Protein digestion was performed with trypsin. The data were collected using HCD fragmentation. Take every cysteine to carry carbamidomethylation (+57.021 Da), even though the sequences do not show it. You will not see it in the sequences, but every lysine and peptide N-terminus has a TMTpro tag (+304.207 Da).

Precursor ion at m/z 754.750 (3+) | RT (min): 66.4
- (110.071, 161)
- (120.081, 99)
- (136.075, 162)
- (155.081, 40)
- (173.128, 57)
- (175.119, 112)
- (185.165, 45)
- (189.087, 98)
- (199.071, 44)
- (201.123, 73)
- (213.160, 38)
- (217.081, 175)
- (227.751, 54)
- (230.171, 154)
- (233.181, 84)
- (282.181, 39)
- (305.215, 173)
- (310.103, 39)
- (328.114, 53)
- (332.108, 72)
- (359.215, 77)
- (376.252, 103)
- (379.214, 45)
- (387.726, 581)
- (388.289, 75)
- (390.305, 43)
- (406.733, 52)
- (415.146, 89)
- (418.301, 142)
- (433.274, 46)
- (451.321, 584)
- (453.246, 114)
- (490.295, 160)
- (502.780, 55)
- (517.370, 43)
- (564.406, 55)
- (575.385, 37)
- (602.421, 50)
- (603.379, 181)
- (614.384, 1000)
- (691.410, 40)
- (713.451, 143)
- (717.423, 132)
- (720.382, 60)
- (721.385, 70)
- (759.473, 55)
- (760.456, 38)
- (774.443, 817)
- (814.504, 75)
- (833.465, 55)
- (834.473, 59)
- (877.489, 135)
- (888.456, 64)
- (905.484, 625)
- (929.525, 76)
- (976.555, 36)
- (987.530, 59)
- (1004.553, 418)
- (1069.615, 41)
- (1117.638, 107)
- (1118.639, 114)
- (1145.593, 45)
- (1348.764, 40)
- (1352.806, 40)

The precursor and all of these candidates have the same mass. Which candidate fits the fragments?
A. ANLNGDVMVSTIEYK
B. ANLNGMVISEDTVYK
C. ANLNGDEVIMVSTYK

B

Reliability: 99%
Annotated peaks:
136.075,immonium Y
173.128,internal IS-CO
185.165,internal VI-CO
189.087,internal SE-CO
199.071,internal SE-H2O
201.123,internal IS
213.160,internal VI
217.081,internal SE
305.215,whole tag
332.108,internal SED
376.252,b1
451.321,y1
490.295,b2
575.385,a3
603.379,b3
614.384,y2
713.451,y3
717.423,b4
774.443,b5
814.504,y4
877.489,a6
888.456,b6-NH3
905.484,b6
929.525,y5
976.555,a7
987.530,b7-NH3
1004.553,b7
1117.638,b8
1118.639,b8 13C
1145.593,y7